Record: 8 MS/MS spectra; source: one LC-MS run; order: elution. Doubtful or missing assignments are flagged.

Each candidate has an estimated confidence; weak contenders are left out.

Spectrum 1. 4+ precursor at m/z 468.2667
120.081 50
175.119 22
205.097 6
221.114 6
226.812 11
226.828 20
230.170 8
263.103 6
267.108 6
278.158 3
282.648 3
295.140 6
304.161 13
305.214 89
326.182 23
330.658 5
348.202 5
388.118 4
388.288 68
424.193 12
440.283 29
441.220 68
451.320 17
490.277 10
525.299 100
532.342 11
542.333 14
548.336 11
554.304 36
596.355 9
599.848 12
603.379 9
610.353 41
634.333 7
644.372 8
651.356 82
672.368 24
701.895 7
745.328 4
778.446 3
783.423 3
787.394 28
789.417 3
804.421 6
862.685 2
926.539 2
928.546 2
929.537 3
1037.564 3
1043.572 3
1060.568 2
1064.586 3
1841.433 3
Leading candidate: [+304.2071]-YGFDK[+304.2071]PLHER
Confidence: medium
Alternatives: [+304.2071]-YGFDK[+304.2071]PIHER - very low
Labelled peaks, taking the likeliest candidate: 175.119 y1+ | 304.161 y2+ | 441.220 y3+ | 221.114 y3++ | 554.304 y4+ | 651.356 y5+ | 326.182 y5++ | 542.333 y6++ | 599.848 y7++ | 701.895 y9++ | 525.299 b2+ | 672.368 b3+ | 787.394 b4+ | 610.353 b5++ | 424.193 y3-NH3+ | 634.333 y5-NH3+ | 440.283 a1+ | 644.372 a3+ | 205.097 internal GF | 263.103 internal FD | 267.108 internal HE | 348.202 internal PLH | 548.336 internal DK[+304.2071] | 120.081 immonium F | 305.214 intact tag

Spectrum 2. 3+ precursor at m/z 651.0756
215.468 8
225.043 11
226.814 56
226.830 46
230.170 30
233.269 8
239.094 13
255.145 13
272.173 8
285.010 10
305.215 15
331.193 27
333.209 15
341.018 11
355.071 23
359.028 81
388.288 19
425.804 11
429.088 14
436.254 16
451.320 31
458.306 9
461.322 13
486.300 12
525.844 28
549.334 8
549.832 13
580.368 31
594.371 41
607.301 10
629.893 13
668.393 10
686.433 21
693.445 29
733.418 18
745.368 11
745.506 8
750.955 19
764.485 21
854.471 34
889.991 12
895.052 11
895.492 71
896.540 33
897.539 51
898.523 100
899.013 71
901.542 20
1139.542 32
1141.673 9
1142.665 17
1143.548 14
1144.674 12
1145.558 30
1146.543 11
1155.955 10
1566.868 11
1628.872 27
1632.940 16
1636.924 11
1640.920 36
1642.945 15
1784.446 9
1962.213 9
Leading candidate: [+304.2071]-K[+304.2071]LAEHALEK[+304.2071]
Confidence: high
Alternatives: none
Labelled peaks: 451.320 y1+ | 580.368 y2+ | 693.445 y3+ | 764.485 y4+ | 901.542 y5+ | 425.804 b2++ | 461.322 b3++ | 525.844 b4++ | 594.371 b5++ | 629.893 b6++ | 686.433 b7++ | 750.955 b8++ | 305.215 intact tag

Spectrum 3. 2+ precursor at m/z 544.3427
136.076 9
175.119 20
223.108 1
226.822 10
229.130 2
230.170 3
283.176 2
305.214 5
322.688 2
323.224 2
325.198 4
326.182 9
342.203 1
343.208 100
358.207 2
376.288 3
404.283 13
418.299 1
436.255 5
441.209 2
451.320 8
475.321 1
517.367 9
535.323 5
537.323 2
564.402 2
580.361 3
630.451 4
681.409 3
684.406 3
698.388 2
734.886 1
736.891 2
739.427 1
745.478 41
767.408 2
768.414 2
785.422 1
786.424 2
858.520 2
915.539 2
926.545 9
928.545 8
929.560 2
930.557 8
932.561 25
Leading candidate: [+304.2071]-VLLDPAR
Confidence: fairly high
Alternatives: none
Labelled peaks: 175.119 y1+ | 343.208 y3+ | 684.406 y6+ | 404.283 b1+ | 517.367 b2+ | 630.451 b3+ | 745.478 b4+ | 229.130 y2-NH3+ | 325.198 y3-H2O+ | 326.182 y3-NH3+ | 441.209 y4-NH3+ | 376.288 a1+ | 342.203 internal LLD | 305.214 intact tag

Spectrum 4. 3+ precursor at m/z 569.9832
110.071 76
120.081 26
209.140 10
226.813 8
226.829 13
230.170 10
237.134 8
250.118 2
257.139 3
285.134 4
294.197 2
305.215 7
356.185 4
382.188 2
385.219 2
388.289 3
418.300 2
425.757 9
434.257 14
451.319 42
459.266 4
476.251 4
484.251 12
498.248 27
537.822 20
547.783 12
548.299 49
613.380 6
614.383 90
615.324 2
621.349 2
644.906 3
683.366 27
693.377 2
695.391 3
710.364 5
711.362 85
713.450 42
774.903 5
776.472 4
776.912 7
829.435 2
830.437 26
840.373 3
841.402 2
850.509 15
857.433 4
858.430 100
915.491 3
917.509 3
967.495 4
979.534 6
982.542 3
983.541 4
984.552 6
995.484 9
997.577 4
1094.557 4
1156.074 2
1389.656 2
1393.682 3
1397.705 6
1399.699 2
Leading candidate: [+304.2071]-ENYFHVYK[+304.2071]
Confidence: high
Alternatives: none
Labelled peaks: 451.319 y1+ | 614.383 y2+ | 713.450 y3+ | 850.509 y4+ | 425.757 y4++ | 997.577 y5+ | 434.257 b1+ | 548.299 b2+ | 711.362 b3+ | 858.430 b4+ | 995.484 b5+ | 498.248 b5++ | 1094.557 b6+ | 547.783 b6++ | 841.402 b4-NH3+ | 683.366 a3+ | 830.437 a4+ | 967.495 a5+ | 209.140 internal HV-CO | 237.134 internal HV | 257.139 internal FH-CO | 285.134 internal FH | 110.071 immonium H | 120.081 immonium F | 305.215 intact tag

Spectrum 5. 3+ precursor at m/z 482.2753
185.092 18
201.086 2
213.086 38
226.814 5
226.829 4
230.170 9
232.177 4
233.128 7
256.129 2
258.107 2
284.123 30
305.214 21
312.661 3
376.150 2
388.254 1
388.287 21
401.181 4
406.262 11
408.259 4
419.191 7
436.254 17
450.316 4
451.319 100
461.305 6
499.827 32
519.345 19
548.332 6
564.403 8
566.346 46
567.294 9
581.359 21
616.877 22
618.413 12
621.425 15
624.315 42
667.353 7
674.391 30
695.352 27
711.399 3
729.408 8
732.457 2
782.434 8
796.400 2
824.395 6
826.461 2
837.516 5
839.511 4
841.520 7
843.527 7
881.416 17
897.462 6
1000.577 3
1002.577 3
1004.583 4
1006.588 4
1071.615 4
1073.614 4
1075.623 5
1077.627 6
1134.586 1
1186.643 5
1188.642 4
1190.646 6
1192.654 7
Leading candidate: [+304.2071]-MMGAEGLK[+304.2071]
Confidence: high
Alternatives: none
Labelled peaks: 451.319 y1+ | 564.403 y2+ | 621.425 y3+ | 436.254 b1+ | 567.294 b2+ | 624.315 b3+ | 695.352 b4+ | 824.395 b5+ | 881.416 b6+ | 732.457 y4-H2O+ | 408.259 a1+ | 667.353 a4+ | 796.400 a5+ | 258.107 internal GAE | 305.214 intact tag

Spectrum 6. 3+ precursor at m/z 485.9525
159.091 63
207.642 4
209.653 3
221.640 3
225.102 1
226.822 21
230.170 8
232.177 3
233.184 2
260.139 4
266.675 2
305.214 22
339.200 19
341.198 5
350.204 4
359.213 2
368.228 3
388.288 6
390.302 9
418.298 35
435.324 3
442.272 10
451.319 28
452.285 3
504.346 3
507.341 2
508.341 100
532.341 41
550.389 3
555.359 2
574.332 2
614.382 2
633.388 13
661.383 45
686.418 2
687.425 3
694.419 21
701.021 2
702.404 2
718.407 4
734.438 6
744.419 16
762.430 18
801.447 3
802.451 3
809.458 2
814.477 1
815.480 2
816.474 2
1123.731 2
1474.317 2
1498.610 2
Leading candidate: [+304.2071]-LNETWGK[+304.2071]
Confidence: high
Alternatives: none
Labelled peaks: 451.319 y1+ | 508.341 y2+ | 694.419 y3+ | 418.298 b1+ | 532.341 b2+ | 661.383 b3+ | 762.430 b4+ | 339.200 y3-NH3++ | 744.419 b4-H2O+ | 390.302 a1+ | 504.346 a2+ | 633.388 a3+ | 734.438 a4+ | 159.091 immonium W | 305.214 intact tag

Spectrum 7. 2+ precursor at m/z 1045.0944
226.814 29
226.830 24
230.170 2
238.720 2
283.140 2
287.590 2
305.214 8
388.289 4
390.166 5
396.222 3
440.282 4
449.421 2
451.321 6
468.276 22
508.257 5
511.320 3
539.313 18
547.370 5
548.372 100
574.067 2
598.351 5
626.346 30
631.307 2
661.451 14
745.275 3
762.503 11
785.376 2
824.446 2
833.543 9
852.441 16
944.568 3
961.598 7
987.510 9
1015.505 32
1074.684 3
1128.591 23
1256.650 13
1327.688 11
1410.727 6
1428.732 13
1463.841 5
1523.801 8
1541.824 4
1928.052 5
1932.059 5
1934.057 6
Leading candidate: [+304.2071]-YASPEYIQATLPK[+304.2071]
Confidence: high
Alternatives: none
Labelled peaks: 451.321 y1+ | 548.372 y2+ | 661.451 y3+ | 762.503 y4+ | 833.543 y5+ | 961.598 y6+ | 1074.684 y7+ | 1463.841 y10+ | 468.276 b1+ | 539.313 b2+ | 626.346 b3+ | 852.441 b5+ | 1015.505 b6+ | 1128.591 b7+ | 1256.650 b8+ | 1327.688 b9+ | 1428.732 b10+ | 1541.824 b11+ | 944.568 y6-NH3+ | 1410.727 b10-H2O+ | 1523.801 b11-H2O+ | 440.282 a1+ | 511.320 a2+ | 598.351 a3+ | 824.446 a5+ | 987.510 a6+ | 390.166 internal PEY | 631.307 internal PEYIQ | 305.214 intact tag

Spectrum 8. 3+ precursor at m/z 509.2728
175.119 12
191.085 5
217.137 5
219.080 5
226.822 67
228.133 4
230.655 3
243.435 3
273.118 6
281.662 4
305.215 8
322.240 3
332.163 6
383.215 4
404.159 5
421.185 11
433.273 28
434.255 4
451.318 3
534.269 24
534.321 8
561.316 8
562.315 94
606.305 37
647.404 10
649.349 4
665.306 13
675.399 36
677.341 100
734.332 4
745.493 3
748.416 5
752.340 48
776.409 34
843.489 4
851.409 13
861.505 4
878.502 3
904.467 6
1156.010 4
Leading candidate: [+304.2071]-QELVSMLMDR
Confidence: high
Alternatives: none
Labelled peaks: 175.119 y1+ | 421.185 y3+ | 534.269 y4+ | 665.306 y5+ | 752.340 y6+ | 851.409 y7+ | 433.273 b1+ | 562.315 b2+ | 675.399 b3+ | 861.505 b5+ | 273.118 y2-NH3+ | 404.159 y3-NH3+ | 734.332 y6-H2O+ | 843.489 b5-H2O+ | 534.321 a2+ | 647.404 a3+ | 191.085 internal SM-CO | 219.080 internal SM | 332.163 internal SML | 305.215 intact tag

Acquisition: The proteins underwent trypsin digestion. The spectra were recorded on Orbitrap Fusion Lumos.